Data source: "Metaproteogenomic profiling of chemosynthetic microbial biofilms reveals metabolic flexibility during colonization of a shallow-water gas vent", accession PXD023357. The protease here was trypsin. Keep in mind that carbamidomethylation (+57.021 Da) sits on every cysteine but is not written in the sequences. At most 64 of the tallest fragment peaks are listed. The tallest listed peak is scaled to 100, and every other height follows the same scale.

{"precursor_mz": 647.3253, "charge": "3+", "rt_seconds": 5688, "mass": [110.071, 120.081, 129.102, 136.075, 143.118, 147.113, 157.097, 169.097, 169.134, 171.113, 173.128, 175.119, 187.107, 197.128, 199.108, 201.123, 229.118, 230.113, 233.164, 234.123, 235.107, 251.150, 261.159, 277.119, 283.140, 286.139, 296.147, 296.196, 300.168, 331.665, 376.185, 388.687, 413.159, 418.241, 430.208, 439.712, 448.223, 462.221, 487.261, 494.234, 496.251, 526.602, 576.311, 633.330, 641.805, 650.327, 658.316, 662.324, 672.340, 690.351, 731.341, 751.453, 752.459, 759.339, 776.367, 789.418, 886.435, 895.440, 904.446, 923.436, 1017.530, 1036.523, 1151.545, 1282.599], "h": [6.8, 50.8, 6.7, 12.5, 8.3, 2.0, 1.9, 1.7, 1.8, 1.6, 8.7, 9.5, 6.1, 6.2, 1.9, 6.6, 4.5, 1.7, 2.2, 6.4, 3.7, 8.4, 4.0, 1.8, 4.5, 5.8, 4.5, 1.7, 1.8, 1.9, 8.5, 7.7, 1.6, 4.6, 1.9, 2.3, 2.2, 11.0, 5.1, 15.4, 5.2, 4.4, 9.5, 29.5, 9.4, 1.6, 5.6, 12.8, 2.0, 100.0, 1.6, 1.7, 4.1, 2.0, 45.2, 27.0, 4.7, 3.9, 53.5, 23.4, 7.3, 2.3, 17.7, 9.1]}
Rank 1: LHGGEPANFLDVGGGATAEK
Conf.: fairly confident
Modifications: none | Formula: C84H130N24O29 | Share of listed intensity explained: 44% | Bond coverage: 9 of 19 | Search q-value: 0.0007 | Order not shown by the fragments: L1-H2, G3-E5, V12-E19
Peak assignments: 110.071 (imm(H)); 120.081 (imm(F)); 129.102 (y1-H2O+); 147.113 (y1+); 157.097 (VG internal); 169.097 (PA internal); 201.123 (LD-CO internal); 229.118 (LD internal); 230.113 (GAT internal); 233.164 (FL-CO internal); 251.150 (b2+); 261.159 (FL internal); 283.140 (PAN internal); 296.147 (b6++); 331.665 (b7++); 376.185 (FLD internal); 388.687 (b8++); 430.208 (PANF internal); 462.221 (b9++); 494.234 (b5+); 658.316 (PANFLD internal); 662.324 (b7+); 759.339 (b8-NH3+); 776.367 (b8+); 886.435 (y10-H2O+); 895.440 (a9+); 923.436 (b9+); 1017.530 (y11+); 1036.523 (b10+); 1151.545 (b11+)